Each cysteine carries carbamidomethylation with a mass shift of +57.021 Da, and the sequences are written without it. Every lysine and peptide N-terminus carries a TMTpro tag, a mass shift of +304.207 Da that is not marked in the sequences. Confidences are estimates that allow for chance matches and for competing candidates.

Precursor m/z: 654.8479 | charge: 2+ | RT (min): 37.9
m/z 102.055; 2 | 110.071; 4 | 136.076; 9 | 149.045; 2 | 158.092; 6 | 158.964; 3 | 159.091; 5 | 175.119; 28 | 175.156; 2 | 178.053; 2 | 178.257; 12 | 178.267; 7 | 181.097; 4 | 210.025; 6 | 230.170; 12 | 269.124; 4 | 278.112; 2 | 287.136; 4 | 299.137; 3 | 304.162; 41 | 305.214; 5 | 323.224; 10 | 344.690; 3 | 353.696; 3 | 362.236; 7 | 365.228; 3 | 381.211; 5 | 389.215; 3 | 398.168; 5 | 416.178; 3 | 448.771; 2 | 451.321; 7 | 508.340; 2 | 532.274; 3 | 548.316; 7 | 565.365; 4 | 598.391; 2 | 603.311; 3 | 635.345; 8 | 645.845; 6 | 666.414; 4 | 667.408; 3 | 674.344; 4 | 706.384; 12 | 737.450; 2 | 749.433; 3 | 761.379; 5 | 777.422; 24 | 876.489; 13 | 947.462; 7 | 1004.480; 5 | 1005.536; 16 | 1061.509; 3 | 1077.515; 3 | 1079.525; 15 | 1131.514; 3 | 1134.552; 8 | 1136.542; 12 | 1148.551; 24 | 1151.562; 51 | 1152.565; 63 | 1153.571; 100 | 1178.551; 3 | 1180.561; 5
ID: GWSAAVEER (prob. 0.99)
PTMs: only the fixed ones
Precursor error: +1.4 ppm
Bond coverage: 8 of 8
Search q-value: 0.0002
From protein: Protein 4.2 (Epb42, P49222)
Protein's organism: Mus musculus
Precursor neutral mass: 1307.681 Da
Assignments: y2 at 304.162; y1 at 175.119; b5 at 777.422; b7 at 1005.536; b6 at 876.489; b4 at 706.384; b3 at 635.345; y8 at 947.462; b2 at 548.316; b1 at 362.236; parent-H2O++ at 645.845; y1-NH3 at 158.092; y7 at 761.379; immonium W at 159.091; whole tag at 305.214; y6 at 674.344; y2-NH3 at 287.136; y5 at 603.311; y3-NH3 at 416.178; y4 at 532.274; immonium E at 102.055

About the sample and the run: The sample originates from Mus musculus. The study asks how mutant CHCHD10 drives metabolic rewiring and the mitochondrial integrated stress response in the heart before bioenergetic failure. Heart tissue from CHCHD10 knock-in mutant mice and wild-type controls was profiled by proteomics. Experimental condition: material: heart. Protein cleavage by trypsin. Mass spectrometer: Orbitrap Fusion Lumos. Fragmentation method: HCD.